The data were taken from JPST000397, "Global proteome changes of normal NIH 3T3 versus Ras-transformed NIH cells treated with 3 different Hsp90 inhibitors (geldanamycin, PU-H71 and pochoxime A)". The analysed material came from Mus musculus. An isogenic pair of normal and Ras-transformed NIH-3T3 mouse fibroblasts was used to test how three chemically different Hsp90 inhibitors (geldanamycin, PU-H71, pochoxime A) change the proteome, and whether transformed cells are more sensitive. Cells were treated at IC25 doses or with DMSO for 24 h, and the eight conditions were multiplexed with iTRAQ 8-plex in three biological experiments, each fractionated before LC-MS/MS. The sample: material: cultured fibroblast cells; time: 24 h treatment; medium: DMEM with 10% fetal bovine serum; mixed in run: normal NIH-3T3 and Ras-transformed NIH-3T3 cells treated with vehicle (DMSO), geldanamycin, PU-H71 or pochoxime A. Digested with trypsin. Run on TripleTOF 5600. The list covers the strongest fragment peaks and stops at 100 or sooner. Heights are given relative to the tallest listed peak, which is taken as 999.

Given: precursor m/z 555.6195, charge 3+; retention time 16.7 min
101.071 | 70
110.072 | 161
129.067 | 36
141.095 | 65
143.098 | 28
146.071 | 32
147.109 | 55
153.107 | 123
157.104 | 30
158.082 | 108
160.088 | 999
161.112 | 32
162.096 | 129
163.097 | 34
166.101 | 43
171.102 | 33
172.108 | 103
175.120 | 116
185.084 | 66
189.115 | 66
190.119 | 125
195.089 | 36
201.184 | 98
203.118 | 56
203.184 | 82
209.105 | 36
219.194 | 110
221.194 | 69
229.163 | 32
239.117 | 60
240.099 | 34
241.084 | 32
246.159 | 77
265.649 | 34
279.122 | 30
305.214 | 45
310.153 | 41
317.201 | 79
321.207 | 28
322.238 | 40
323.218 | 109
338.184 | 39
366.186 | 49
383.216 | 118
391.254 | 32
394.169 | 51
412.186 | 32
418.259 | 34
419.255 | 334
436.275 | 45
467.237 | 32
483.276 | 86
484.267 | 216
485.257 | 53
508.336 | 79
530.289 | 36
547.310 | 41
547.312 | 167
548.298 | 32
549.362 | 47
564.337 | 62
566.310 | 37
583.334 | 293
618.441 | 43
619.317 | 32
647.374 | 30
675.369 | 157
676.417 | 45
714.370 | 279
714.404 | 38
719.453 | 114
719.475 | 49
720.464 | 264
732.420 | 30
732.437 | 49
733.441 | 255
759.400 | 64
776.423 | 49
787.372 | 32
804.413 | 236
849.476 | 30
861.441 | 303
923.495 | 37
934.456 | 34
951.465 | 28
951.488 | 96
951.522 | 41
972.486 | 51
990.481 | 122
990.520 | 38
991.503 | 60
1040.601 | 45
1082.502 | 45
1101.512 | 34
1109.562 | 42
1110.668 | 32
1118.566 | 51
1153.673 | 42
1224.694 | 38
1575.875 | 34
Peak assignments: y1 175.120 | y2 246.159 | y3 383.216 | y4 484.267 | y5 583.334 | y6 714.370 | y7 861.441 | y8 990.481 | b1 419.255 | b2 547.312 | b3 675.369 | b4 804.413 | b5 951.488 | y3-NH3 366.186 | y4-NH3 467.237 | y5-NH3 566.310 | y8-H2O 972.486 | y9-NH3 1101.512 | b2-NH3 530.289 | b5-NH3 934.456 | a1 391.254 | a3 647.374 | a4 776.423 | a5 923.495 | THA internal 310.153 | VTH internal 338.184 | imm. Q 101.071 | imm. H 110.072 | cleaved tag 305.214
Peptide: (itraq8)-NQQEFMVTHAR
Certainty: almost certain, 99%
Elemental formula: C64[13C]7H113N22[15N]O21S; Monoisotopic mass: 1663.8407 Da; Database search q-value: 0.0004; From protein: Plasminogen receptor (KT) (Plgrkt, Q9D3P8); Position in protein: 15-25; Organism: Mus musculus